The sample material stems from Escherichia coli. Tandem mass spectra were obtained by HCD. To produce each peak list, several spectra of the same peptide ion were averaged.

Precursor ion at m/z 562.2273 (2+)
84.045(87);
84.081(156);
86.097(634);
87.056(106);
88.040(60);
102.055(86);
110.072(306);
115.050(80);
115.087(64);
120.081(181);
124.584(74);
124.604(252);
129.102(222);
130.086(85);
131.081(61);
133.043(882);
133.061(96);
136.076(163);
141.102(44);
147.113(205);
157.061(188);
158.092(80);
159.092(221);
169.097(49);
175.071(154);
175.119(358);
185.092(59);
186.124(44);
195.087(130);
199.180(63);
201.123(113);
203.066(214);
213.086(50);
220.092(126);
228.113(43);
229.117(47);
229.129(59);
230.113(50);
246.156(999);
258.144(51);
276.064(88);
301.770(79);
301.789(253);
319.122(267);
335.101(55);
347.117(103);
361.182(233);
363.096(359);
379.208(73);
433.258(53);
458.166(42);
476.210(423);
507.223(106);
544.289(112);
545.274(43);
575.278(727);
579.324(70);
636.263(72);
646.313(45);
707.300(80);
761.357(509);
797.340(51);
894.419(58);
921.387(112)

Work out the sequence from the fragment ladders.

A precursor at m/z 562.2273 with charge 2+ means a neutral mass of 1122.440 Da.

y series, read from the C-terminus, starting from water plus a proton (19.018):
y1 175.119: +156.101 = R
y2 246.156: +71.037 = A
y3 361.182: +115.026 = D
y4 476.210: +115.028 = D
y5 575.278: +99.068 = V
y6 761.357: +186.079 = W
y? 921.387: +160.030 = possibly C + G
What remains between the final y ion and the whole peptide (MH+)? 202.06 = possibly A + M, or C + V, or D + S

In the b series, reading runs from the N-terminus and begins at a proton (1.007):
b2 203.066: +202.059 = possibly A + M, or C + V, or D + S
b? 363.096: +160.030 = possibly C + G

Sequence with mass gaps: [gap 202.059][gap 160.030]WVDDAR.

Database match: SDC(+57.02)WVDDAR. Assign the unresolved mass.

202.059: SD, 202.059 by calculation
160.030: C(+57.02), 160.031 by calculation
Whole peptide: calculated 1122.440 Da, measured 1122.440.

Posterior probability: 99%
Explained peaks: 88.040 imm. D, 133.043 imm. C(cam), 158.092 y1-NH3, 159.092 imm. W, 175.071 a2, 175.119 y1, 203.066 b2, 229.129 y2-NH3, 246.156 y2, 276.064 int(DC(+57.02)), 319.122 int(C(+57.02)W-CO), 335.101 a3, 347.117 int(C(+57.02)W), 361.182 y3, 363.096 b3, 476.210 y4, 575.278 y5, 761.357 y6, 921.387 y7